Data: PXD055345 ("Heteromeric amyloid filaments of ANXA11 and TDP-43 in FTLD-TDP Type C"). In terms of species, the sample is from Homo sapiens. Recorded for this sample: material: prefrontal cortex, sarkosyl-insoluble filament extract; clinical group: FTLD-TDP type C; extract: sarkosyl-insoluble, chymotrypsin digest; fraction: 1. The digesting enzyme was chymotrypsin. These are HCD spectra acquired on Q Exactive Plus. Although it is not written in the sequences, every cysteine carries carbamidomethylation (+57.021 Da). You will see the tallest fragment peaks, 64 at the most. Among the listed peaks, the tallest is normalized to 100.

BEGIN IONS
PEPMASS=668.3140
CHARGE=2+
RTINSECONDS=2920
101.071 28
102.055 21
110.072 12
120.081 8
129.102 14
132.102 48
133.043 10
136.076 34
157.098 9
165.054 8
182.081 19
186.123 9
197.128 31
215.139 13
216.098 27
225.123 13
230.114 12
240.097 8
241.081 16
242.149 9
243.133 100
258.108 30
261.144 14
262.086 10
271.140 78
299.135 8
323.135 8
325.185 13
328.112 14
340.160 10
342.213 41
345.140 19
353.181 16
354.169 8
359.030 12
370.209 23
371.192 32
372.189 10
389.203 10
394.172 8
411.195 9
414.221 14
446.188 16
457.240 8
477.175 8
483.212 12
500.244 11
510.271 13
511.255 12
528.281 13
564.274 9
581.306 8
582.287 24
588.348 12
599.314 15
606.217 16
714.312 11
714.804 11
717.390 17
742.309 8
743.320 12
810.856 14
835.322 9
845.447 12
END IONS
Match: VGNVSAACTSQEL - near certain
Precursor mass error: -0.1 ppm | Explained intensity: 61% | Backbone bonds with an ion: 9 of 12 | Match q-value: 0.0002 | From protein: RNA-binding protein 14 (RBM14, Q96PK6) | Residues: 83-95 | Residues whose order the peaks leave open: V1-G2, C8-S10
Assignments: 132.102 is y1, 261.144 is y2, 389.203 is y3, 157.098 is b2, 271.140 is b3, 370.209 is b4, 457.240 is b5, 528.281 is b6, 599.314 is b7, 243.133 is y2-H2O, 371.192 is y3-H2O, 353.181 is b4-NH3, 510.271 is b6-H2O, 511.255 is b6-NH3, 581.306 is b7-H2O, 582.287 is b7-NH3, 129.102 is a2, 342.213 is a4, 216.098 is internal-SQ, 230.114 is internal-SAA, 240.097 is internal-QE-H2O, 258.108 is internal-QE, 262.086 is internal-CT, 345.140 is internal-SQE, 372.189 is internal-NVSA, 446.188 is internal-TSQE, 477.175 is internal-CTSQ, 101.071 is imm. Q, 102.055 is imm. E, 133.043 is imm. C(cam)